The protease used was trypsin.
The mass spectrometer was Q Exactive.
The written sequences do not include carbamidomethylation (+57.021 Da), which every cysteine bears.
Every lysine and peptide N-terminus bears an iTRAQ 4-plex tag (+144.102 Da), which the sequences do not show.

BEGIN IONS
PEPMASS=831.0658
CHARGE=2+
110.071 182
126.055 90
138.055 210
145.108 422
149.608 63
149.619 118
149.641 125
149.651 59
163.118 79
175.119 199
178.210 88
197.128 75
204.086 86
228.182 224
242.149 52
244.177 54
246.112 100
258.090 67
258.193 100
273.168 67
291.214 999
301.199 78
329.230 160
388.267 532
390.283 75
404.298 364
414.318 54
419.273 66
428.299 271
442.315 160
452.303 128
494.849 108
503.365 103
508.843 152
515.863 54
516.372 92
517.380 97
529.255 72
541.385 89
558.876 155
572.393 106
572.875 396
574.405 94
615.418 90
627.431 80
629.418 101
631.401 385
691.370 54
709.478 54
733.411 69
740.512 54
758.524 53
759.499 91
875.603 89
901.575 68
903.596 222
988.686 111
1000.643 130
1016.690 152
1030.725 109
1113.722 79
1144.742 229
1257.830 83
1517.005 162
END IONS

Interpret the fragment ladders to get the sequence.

The precursor sits at m/z 831.0658 with charge 2+, so the neutral mass is 1660.117 Da.

y ladder, starting at 19.018 for water plus a proton, read from the C-terminus:
y1 291.214: +272.196 = K(+144.10)
y2 404.298: +113.084 = L/I
y3 517.380: +113.082 = L/I
y5 758.524: +241.144 = maybe L/I + Q; order not shown
y6 1030.725: +272.201 = K(+144.10)
Gap from the last y ion to MH+: 630.40 = an unresolved gap

Start at 1.007 (a proton) and follow the b series from the N-terminus:
b1 244.177: +243.170 = V with the terminal +144.10
b2 516.372: +272.195 = K(+144.10)
b3 631.401: +115.029 = D
b4 903.596: +272.195 = K(+144.10)
b5 1016.690: +113.094 = L/I
b6 1144.742: +128.052 = Q
b7 1257.830: +113.088 = L/I
Subtracting water and the last b ion from MH+: 385.28 = maybe K(+144.10) + L/I; order not shown

It matches VKDKIQLIK, which is 1660.110 Da by calculation. Note that the steps do not separate L from I.

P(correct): 0.99
Ions assigned:
291.21	y1
145.11	tag ion
572.88	b6²⁺
631.40	b3
404.30	y2
1144.74	b6
903.60	b4
508.84	b5²⁺
1016.69	b5
452.30	b4²⁺
988.69	a5
1030.73	y6
629.42	b7²⁺
517.38	y3
516.37	b2
875.60	a4
1257.83	b7
627.43	y4-H2O
709.48	y8²⁺
515.86	y6²⁺
244.18	b1
758.52	y5